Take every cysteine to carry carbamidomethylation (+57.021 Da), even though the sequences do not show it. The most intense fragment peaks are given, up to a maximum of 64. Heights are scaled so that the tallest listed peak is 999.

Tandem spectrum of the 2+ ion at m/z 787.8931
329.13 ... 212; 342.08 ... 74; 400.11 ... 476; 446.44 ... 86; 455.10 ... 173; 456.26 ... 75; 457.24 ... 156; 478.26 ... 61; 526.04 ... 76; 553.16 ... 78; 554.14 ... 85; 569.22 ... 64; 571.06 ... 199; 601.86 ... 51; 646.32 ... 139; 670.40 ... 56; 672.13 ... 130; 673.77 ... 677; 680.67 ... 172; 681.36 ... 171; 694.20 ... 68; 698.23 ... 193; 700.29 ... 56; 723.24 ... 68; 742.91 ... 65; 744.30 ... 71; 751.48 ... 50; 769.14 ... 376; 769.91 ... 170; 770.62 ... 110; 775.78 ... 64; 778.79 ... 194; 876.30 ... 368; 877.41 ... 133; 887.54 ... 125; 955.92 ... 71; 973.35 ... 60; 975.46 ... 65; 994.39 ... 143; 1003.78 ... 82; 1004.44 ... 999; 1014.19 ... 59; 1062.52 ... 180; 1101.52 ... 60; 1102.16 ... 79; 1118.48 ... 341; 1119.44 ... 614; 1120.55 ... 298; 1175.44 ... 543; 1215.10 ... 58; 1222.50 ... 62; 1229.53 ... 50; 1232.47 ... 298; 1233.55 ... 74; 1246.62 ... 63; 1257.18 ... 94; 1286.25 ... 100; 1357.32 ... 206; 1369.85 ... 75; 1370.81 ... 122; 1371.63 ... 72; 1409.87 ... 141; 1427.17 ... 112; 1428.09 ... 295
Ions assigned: 329.13 is b3+, 342.08 is y4-H2O+, 400.11 is b4+, 455.10 is y5-H2O+, 457.24 is b5+, 553.16 is b6-H2O+, 554.14 is b6-NH3+, 571.06 is b6+, 723.24 is y15++, 744.30 is y8+, 778.79 is p-H2O++, 973.35 is b10+, 1004.44 is y10+, 1101.52 is y11-NH3+, 1118.48 is y11+, 1175.44 is y12+, 1229.53 is y13-NH3+, 1246.62 is y13+, 1357.32 is b14+
Possible sequences:
  [Acetyl]-SQAAGNPYAAELAAAK | confident, 99%
Modified residues: acetylation on the N-terminus
Monoisotopic mass: 1573.7736 Da
Error: -1.3 ppm
Explained intensity: 38%
Bonds covered: 8 of 15
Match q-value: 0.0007

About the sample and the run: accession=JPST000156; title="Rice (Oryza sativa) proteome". The sample comes from Oryza sativa. Tryptic digests of cultured rice cell proteins, optionally fractionated by SCX or IEF; nanoLC-MS/MS on an LTQ Orbitrap hybrid ion trap-orbitrap. The sample: material: undifferentiated cultured cells; extract: tryptic digest; fraction: SCX flow-through. Proteolysis was carried out with trypsin. The instrument was LTQ Orbitrap, and the fragmentation method was CID. MS2 resolution: low (0.5 m/z tolerance).